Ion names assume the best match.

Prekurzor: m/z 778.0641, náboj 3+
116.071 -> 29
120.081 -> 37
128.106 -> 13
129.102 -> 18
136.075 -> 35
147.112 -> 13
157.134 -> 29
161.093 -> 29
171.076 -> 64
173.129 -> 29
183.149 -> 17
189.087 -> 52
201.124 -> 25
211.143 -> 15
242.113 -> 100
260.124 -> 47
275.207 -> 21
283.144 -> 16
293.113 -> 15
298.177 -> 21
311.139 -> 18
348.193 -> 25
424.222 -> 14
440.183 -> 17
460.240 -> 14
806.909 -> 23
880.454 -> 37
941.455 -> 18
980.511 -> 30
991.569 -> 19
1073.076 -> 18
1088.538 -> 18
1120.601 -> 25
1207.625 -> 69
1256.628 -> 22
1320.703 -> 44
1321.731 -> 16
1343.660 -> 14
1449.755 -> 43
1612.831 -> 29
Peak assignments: 189.087: b(2) +ST, 260.124: b(3) +A, 460.240: b(5) +IS, 171.076: b(2)-H2O, 242.113: b(3)-H2O, 161.093: a(2), 348.193: SLF internal, 424.222: LFY internal, 440.183: FYE internal, 120.081: imm(F), 136.075: imm(Y)
Proposed peptides:
  STAISLFYELSENDLNFIKQ	90%
PTMs: none; Elemental formula: C106H162N24O35; Matched intensity: 38%; Bonds covered: 3 of 19; Measured neutral mass: 2331.170 Da; Residues whose order the peaks leave open: S1-T2, I4-S5, L6-Q20

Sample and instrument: In terms of species, the sample is from Homo sapiens. MS/MS fragmentation: HCD.